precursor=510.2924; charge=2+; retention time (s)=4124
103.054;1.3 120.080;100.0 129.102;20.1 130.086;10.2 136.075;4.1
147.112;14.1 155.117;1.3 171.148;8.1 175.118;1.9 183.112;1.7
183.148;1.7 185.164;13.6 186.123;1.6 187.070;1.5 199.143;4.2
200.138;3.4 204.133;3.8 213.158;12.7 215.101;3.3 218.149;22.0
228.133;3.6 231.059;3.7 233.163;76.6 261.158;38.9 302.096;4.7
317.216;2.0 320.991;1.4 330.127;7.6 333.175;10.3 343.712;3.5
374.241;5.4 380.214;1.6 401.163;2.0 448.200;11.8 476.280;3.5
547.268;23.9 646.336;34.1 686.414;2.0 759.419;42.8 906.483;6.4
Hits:
* LFIVVDDAK (prob. 99%)
Mods: none | Theoretical neutral mass: 1018.5699 Da | Precursor error: +0.3 ppm | Intensity explained: 94% | Bonds covered: 8 of 8 | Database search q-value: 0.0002 | Precursor neutral mass: 1018.570 Da | Order not fixed by the main ion series: none
Ions assigned:
Imm-F 120.080
y1-H2O+ 129.102
y1-NH3+ 130.086
y1+ 147.112
VV-CO internal 171.148
IV-CO internal 185.164
DA internal 187.070
VV internal 199.143
y2-H2O+ 200.138
IV internal 213.158
VD internal 215.101
y2+ 218.149
DD internal 231.059
a2+ 233.163
b2+ 261.158
DDA internal 302.096
VDD internal 330.127
y3+ 333.175
b3+ 374.241
y7++ 380.214
VDDA internal 401.163
y4+ 448.200
y5+ 547.268
y6+ 646.336
y7+ 759.419
y8+ 906.483

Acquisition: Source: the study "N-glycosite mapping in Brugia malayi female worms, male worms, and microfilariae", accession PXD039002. Organism: Brugia malayi. Recorded for this sample: material: whole worms; time: adult female; treatment: PNGase F deglycosylation in 18O water; extract: total tryptic peptides (no enrichment). Digestion enzyme: trypsin. Tandem mass spectra were obtained on Q Exactive by means of HCD fragmentation.